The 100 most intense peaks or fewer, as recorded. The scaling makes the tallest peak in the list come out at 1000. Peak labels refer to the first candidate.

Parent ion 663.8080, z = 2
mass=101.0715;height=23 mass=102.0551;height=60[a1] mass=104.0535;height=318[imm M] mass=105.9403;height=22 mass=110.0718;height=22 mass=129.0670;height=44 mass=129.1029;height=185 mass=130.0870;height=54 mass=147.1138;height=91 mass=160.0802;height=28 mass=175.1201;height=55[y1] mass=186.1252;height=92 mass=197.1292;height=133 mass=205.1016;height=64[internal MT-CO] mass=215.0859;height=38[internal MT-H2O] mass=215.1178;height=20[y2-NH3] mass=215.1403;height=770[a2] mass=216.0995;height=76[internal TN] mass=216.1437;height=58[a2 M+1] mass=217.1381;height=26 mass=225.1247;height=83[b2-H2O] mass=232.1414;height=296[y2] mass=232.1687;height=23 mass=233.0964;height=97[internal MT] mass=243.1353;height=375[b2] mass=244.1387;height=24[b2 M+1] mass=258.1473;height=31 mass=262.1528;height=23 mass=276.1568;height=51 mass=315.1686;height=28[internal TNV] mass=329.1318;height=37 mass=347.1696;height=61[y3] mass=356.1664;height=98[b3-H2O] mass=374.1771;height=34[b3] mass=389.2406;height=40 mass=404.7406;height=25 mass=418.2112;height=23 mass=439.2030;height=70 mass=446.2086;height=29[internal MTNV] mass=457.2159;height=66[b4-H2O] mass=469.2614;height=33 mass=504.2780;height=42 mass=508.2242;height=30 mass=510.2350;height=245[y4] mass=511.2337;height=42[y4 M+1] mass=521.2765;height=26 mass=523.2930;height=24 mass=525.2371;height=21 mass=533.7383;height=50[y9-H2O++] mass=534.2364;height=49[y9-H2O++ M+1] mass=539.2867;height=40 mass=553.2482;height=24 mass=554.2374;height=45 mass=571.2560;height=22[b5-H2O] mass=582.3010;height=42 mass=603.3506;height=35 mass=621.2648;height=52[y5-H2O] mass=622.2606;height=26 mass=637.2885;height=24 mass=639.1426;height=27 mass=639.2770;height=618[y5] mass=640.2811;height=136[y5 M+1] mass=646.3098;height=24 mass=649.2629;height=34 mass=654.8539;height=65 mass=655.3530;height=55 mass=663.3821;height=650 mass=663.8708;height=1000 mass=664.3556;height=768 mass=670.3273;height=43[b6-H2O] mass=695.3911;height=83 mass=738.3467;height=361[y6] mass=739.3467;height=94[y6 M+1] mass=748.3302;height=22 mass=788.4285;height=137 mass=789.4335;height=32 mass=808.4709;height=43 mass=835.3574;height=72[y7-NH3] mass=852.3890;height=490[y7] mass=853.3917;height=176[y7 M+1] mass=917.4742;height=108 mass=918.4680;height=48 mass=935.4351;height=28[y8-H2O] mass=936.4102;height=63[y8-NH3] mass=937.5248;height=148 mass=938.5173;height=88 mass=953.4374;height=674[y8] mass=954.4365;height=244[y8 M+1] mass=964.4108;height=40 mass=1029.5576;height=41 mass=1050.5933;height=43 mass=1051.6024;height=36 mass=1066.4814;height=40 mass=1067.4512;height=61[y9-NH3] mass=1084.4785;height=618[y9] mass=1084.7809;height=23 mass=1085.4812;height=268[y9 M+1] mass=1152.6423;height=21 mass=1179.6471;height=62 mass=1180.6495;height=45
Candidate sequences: {"EIMTNVEYDGR": "99%"}
Mods: none
Molecular formula: C55H87N15O21S
Intensity explained: 58%
Backbone bonds with an ion: 9 of 10
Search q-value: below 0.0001
Protein match: Chemotaxis protein (C3Y92_18245, A0A4P6HP75)
Location: 527-537
Order not shown by the fragments: E1-I2

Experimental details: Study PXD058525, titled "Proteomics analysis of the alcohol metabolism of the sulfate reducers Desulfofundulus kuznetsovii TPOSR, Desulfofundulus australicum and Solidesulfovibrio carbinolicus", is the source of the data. Sample conditions: material: cells; genotype: wild type; treatment: electron donor: methanol; dose: 20 mM; medium: sulfate basal medium with cobalt and vitamin B12; time: mid-exponential phase. The enzyme used for digestion was trypsin. Acquisition: HCD on Orbitrap Exploris 480.